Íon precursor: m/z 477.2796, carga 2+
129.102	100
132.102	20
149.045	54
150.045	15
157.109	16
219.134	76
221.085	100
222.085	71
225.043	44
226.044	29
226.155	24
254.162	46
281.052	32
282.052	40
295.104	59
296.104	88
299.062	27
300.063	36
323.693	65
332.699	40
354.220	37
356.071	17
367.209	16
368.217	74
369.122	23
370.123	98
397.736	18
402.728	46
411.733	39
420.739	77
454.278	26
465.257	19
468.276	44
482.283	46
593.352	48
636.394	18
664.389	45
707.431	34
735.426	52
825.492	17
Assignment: RPGPGKAASL
Match confidence: secure
Elemental formula: C41H72N14O12 | Cleavages seen: 6 of 9 | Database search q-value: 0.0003 | Measured neutral mass: 952.545 Da
Fragment annotation: 132.102 -> y1 | 219.134 -> y2 | 254.162 -> b2 | 323.693 -> b7-H2O 2+ | 332.699 -> b7 2+ | 368.217 -> b8 2+ | 402.728 -> b9-H2O 2+ | 411.733 -> b9 2+ | 465.257 -> b5 | 468.276 -> p-H2O 2+ | 593.352 -> b6 | 636.394 -> a7 | 664.389 -> b7 | 707.431 -> a8 | 735.426 -> b8

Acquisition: Organism: Homo sapiens. The sample: clinical group: metastatic ovarian cancer; extract: HLA class I immunopeptidome. The workflow contained no protease digestion step. Precursors were fragmented using HCD; instrument: Orbitrap Eclipse.